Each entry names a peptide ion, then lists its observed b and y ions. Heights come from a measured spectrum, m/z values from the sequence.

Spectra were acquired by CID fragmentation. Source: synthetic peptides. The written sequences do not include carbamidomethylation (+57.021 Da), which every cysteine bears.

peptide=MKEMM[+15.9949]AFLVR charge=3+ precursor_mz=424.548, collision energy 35
- 130.575 = 2 [b2 2+]
- 175.119 = 4 [y1]
- 194.139 = 2 [y3 2+]
- 260.143 = 4 [b2]
- 267.674 = 10 [y4 2+]
- 274.187 = 20 [y2]
- 303.192 = 5 [y5 2+]
- 334.134 = 17 [b5 2+]
- 369.653 = 19 [b6 2+]
- 376.710 = 7 [y6 2+]
- 387.271 = 58 [y3]
- 389.185 = 5 [b3]
- 442.230 = 4 [y7 2+]
- 443.187 = 11 [b7 2+]
- 499.729 = 4 [b8 2+]
- 506.751 = 4 [y8 2+]
- 520.226 = 3 [b4]
- 534.340 = 30 [y4]
- 549.263 = 2 [b9 2+]
- 570.799 = 100 [y9 2+]
- 605.377 = 26 [y5]
- 667.261 = 4 [b5]
- 738.298 = 10 [b6]
- 885.367 = 3 [b7]

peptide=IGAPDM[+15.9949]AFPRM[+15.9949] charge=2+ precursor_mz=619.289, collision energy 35
- 322.154 = 2 [y2]
- 419.207 = 34 [y3]
- 454.230 = 2 [b5]
- 498.717 = 100 [y8 2+]
- 534.236 = 16 [y9 2+]
- 536.766 = 5 [b10 2+]
- 562.747 = 11 [y10 2+]
- 566.276 = 8 [y4]
- 601.265 = 30 [b6]
- 637.313 = 5 [y5]
- 672.302 = 4 [b7]
- 784.348 = 4 [y6]
- 819.371 = 20 [b8]
- 899.375 = 2 [y7]
- 996.428 = 8 [y8]

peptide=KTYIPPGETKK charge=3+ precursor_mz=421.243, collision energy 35
- 147.113 = 3 [y1]
- 188.631 = 1 [y3 2+]
- 230.150 = 4 [b2]
- 253.153 = 1 [y4 2+]
- 275.208 = 1 [y2]
- 302.179 = 9 [b5 2+]
- 330.190 = 8 [y6 2+]
- 350.705 = 1 [b6 2+]
- 376.255 = 7 [y3]
- 378.716 = 100 [y7 2+]
- 379.216 = 42 [b7 2+]
- 393.213 = 5 [b3]
- 435.258 = 5 [y8 2+]
- 505.298 = 9 [y4]
- 506.297 = 96 [b4]
- 516.790 = 8 [y9 2+]
- 558.308 = 3 [b10 2+]
- 562.320 = 36 [y5]
- 567.314 = 36 [y10 2+]
- 603.350 = 13 [b5]
- 659.372 = 60 [y6]
- 756.425 = 16 [y7]
- 757.424 = 8 [b7]
- 869.509 = 1 [y8]

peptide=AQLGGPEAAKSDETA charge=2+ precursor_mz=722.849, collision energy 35
- 313.187 = 7 [b3]
- 320.145 = 1 [y3]
- 370.208 = 5 [b4]
- 396.690 = 3 [y8 2+]
- 427.230 = 9 [b5]
- 462.251 = 4 [b10 2+]
- 505.767 = 12 [b11 2+]
- 509.738 = 6 [y10 2+]
- 522.204 = 6 [y5]
- 524.283 = 4 [b6]
- 538.249 = 4 [y11 2+]
- 563.280 = 8 [b12 2+]
- 566.759 = 4 [y12 2+]
- 623.302 = 45 [y13 2+]
- 627.802 = 17 [b13 2+]
- 650.299 = 27 [y6]
- 653.325 = 13 [b7]
- 678.326 = 100 [b14 2+]
- 687.331 = 29 [y14 2+]
- 792.373 = 20 [y8]
- 795.400 = 22 [b9]
- 921.416 = 3 [y9]
- 923.495 = 11 [b10]
- 1010.527 = 4 [b11]
- 1018.469 = 27 [y10]
- 1075.490 = 14 [y11]
- 1125.553 = 8 [b12]
- 1132.512 = 36 [y12]
- 1245.596 = 15 [y13]
- 1254.596 = 21 [b13]

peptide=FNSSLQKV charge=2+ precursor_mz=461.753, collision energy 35
- 244.166 = 2 [y4 2+]
- 246.181 = 30 [y2]
- 262.119 = 58 [b2]
- 331.198 = 2 [y6 2+]
- 349.151 = 9 [b3]
- 374.240 = 13 [y3]
- 388.219 = 9 [y7 2+]
- 403.214 = 44 [b7 2+]
- 436.183 = 5 [b4]
- 487.324 = 10 [y4]
- 549.267 = 7 [b5]
- 574.356 = 18 [y5]
- 661.388 = 100 [y6]
- 677.325 = 23 [b6]
- 775.431 = 11 [y7]
- 805.420 = 16 [b7]

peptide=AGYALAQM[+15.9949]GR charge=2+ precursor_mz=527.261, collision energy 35
- 175.119 = 1 [y1]
- 232.140 = 9 [y2]
- 292.129 = 17 [b3]
- 346.181 = 3 [y6 2+]
- 363.166 = 25 [b4]
- 379.176 = 20 [y3]
- 381.700 = 7 [y7 2+]
- 463.232 = 36 [y8 2+]
- 476.250 = 53 [b5]
- 491.742 = 11 [y9 2+]
- 507.234 = 52 [y4]
- 547.287 = 27 [b6]
- 578.271 = 100 [y5]
- 675.346 = 14 [b7]
- 691.356 = 57 [y6]
- 762.393 = 29 [y7]
- 822.381 = 12 [b8]
- 879.403 = 3 [b9]
- 925.456 = 5 [y8]